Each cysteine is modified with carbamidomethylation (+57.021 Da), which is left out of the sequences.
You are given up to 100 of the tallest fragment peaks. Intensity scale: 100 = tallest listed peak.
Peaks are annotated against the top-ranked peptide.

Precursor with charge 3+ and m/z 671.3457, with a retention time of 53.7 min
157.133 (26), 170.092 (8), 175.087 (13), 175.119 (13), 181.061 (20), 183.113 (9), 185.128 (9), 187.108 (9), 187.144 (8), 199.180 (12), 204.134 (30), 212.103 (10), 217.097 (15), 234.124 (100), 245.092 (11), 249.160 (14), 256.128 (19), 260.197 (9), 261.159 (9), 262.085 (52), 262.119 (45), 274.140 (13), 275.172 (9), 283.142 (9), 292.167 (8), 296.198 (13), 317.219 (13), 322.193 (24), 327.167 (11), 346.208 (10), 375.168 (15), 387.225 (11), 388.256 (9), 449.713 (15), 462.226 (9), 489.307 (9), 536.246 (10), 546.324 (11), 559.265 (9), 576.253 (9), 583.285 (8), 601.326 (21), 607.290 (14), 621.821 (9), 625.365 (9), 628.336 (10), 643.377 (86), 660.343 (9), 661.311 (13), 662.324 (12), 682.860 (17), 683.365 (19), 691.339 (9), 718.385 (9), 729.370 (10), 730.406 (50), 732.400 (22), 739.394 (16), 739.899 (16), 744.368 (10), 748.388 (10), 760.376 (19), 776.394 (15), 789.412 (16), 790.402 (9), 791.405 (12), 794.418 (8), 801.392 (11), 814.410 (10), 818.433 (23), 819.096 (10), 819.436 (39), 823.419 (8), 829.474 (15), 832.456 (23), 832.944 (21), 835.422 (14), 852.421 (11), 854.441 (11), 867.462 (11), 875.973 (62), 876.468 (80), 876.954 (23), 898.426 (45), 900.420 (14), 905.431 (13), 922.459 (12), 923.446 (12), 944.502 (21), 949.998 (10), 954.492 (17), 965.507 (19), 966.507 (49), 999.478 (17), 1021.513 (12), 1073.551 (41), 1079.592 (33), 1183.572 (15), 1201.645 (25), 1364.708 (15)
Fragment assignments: y2 = 204.13, y3 = 317.22, y4 = 388.26, y5 = 489.31, y6 = 546.32, y7 = 643.38, y7++ = 322.19, y8 = 730.41, y9 = 829.47, y10 = 944.50, y11 = 1073.55, y12 = 1201.65, y12++ = 601.33, y13 = 1364.71, y13++ = 682.86, y14++ = 739.39, y16++ = 832.46, y17++ = 875.97, b2 = 262.12, b10 = 1183.57, y2-NH3 = 187.11, y7-H2O = 625.37, y17-NH3++ = 867.46, b2-NH3 = 245.09, b8-NH3 = 922.46, b10-H2O++ = 583.29, a2 = 234.12, int(PGT) = 256.13, int(SSV) = 274.14, int(PGTA) = 327.17, int(SSVL) = 387.23, y13++ isotope = 683.37, y14++ isotope = 739.90, y17++ isotope = 876.47
Matches:
1. NFSSVLYKEDVSPGTAIGK (fairly confident, 90%)
Modified residues: none; Molecular formula: C90H142N22O30; Monoisotopic mass: 2011.0262 Da; Error: -5.4 ppm; Explained intensity: 47%; Species: Mus musculus; Precursor neutral mass: 2011.015 Da
Further peaks fit a co-eluting peptide: NM(ox)LFSGTNIAAGK (2+), giving b2 = 262.09, y3 = 275.17, y4 = 346.21, b3 = 375.17, y9 = 818.43, y10 = 965.51

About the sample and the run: The sample was sourced from Mus musculus. The study asks whether the muscle-specific E3 ubiquitin ligase MuRF1 is required for muscle wasting caused by pancreatic cancer. Wild-type and MuRF1 knockout mice received orthotopic KPC pancreatic tumor cells or saline (sham), and tibialis anterior muscles were collected over tumor progression. This dataset covers the ubiquitinome, measured on pooled muscle samples per group. The sample: material: tibialis anterior muscle (pooled); extract: diGly (K-ε-GG) ubiquitin remnant peptide enrichment. The proteins had been digested by trypsin. Recorded with HCD fragmentation (instrument: Orbitrap Fusion Lumos).